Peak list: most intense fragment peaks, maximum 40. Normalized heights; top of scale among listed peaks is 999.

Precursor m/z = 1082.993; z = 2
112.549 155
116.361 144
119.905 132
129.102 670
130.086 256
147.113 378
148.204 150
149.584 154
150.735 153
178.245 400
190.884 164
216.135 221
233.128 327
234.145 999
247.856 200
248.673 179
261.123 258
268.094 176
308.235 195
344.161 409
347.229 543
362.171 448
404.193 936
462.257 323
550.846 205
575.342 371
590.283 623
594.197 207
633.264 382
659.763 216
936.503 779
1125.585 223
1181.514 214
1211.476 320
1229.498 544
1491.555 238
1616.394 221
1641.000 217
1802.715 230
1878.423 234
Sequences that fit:
  KGW(diox)NDC(cam)TFSTPYTLDLSK | tentative, 40%
  another sequence or form | tentative, 60%
Precursor neutral mass: 2163.971 Da
Assignments: 129.10 is y1-H2O | 130.09 is y1-NH3 | 147.11 is y1 | 216.14 is y2-H2O | 233.13 is int PY-CO | 234.15 is y2 | 261.12 is int PY | 344.16 is int TPY-H2O | 347.23 is y3 | 362.17 is int TPY | 404.19 is b3 | 462.26 is y4 | 575.34 is y5 | 590.28 is int PYTLD | 633.26 is b5 | 936.50 is y8 | 1211.48 is b10-H2O | 1229.50 is b10

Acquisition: Species of origin: Prevotella intermedia ATCC 25611 = DSM 20706. Sample details: strain: ATCC 25611; medium: brain-heart infusion and tryptic soy broth with hemin, vitamin K and cysteine; time: 24 h growth. The proteins had been digested by trypsin. Note that the instrument was Orbitrap Fusion Lumos.